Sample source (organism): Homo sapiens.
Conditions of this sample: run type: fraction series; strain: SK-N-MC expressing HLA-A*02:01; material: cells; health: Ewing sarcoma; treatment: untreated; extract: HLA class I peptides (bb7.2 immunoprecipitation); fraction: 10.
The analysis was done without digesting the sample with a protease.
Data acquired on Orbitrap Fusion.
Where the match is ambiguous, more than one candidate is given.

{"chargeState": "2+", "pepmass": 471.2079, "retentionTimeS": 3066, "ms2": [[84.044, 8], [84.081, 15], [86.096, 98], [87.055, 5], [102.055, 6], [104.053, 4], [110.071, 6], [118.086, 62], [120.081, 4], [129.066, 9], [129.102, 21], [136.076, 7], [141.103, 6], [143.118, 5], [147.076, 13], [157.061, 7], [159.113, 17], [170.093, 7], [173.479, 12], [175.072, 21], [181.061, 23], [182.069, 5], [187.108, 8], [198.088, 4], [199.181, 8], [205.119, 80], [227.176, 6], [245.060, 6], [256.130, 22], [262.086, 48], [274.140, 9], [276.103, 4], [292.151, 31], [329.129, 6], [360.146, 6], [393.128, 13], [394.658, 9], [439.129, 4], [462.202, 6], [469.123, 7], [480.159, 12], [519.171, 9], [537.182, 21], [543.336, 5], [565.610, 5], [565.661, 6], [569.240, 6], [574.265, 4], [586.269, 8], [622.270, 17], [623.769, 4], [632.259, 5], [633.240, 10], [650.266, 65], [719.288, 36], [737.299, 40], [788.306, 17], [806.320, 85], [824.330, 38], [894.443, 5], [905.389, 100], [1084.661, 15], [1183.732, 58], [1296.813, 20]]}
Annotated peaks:
mz,ion
86.096,L/I immonium
87.055,a1
104.053,M immonium
118.086,y1
147.076,int SS-CO
157.061,int SS-H2O
175.072,int SS
187.108,y2-H2O
198.088,b2-CH4SO
205.119,y2
245.060,b2-NH3
262.086,b2
274.140,y3-H2O
276.103,int MSG
292.151,y3
329.129,b3-CH4SO
393.128,b3
462.202,precursor-H2O²⁺
480.159,b4
519.171,b5-H2O
537.182,b5
586.269,b6-CH4SO
622.270,a6
632.259,b6-H2O
633.240,b6-NH3
650.266,b6
719.288,b7-H2O
737.299,b7
806.320,b8-H2O
824.330,b8
Proposed peptides:
  NM[Oxidation]MSGISSV [99%]
Chemical formula: C36H64N10O15S2
Explained intensity: 63%
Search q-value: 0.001
Protein: Casein kinase II subunit alpha (CSNK2A1, P68400)
Species: Homo sapiens
Stretches of unproven order: N1-M2